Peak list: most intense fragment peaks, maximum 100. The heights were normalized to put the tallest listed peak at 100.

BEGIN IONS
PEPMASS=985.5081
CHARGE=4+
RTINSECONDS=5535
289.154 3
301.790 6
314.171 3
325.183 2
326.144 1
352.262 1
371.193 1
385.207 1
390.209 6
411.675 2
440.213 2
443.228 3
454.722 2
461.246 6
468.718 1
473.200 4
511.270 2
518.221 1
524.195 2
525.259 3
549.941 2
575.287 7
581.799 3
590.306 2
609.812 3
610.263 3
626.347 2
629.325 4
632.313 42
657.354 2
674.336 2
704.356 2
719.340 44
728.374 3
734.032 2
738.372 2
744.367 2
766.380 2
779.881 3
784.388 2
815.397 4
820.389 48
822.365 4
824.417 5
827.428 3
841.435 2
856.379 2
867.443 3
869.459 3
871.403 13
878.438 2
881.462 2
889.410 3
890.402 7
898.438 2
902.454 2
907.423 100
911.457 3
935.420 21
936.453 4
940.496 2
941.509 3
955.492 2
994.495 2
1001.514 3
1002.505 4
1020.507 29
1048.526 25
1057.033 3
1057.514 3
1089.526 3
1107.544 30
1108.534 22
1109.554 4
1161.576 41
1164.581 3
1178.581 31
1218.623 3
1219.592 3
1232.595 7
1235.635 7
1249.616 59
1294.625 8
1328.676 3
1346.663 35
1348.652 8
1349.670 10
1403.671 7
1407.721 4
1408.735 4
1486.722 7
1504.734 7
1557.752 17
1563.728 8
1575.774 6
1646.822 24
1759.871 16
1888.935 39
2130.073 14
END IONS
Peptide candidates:
* FVPPYDHPDIILGQGTAALELQSQVAASLSTSGNATNR, probability 90%
Theoretical neutral mass: 3937.9810 Da
Share of listed intensity explained: 51%
Bond coverage: 14 of 37
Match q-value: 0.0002
Organism: Sordaria macrospora
Neutral mass: 3938.003 Da
Order not shown by the fragments: F1-D6, H7-I11, G13-A17, A18-V25, T31-S32, T36-R38
Fragment assignments:
mz,ion
314.171,internal ALE
371.193,internal ELQ
385.207,internal AALE
390.209,y3
443.228,y4-H2O
461.246,y4
473.200,internal PPYD
575.287,y5
610.263,internal PPYDH
632.313,y6
704.356,b12²⁺
719.340,b6
820.389,y8
867.443,b16-NH3²⁺
889.410,y9-H2O
890.402,y9-NH3
902.454,b17-H2O²⁺
907.423,y9
911.457,b17²⁺
1002.505,y10-H2O
1020.507,y10
1089.526,y11-H2O
1107.544,y11
1178.581,y12
1232.595,y13-NH3
1249.616,y13
1294.625,b11
1407.721,b12
1408.735,b12 13C
1575.774,b14-NH3

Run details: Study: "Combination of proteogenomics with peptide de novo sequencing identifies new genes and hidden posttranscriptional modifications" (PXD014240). Taxon: Sordaria macrospora. Conditions of this sample: strain: R19027 (wild type); genotype: wild type; genome: PRJNA391581; material: mycelium; time: 7 days; medium: BMM liquid medium; method: trypsin digestion, pH 8. Protease used: trypsin.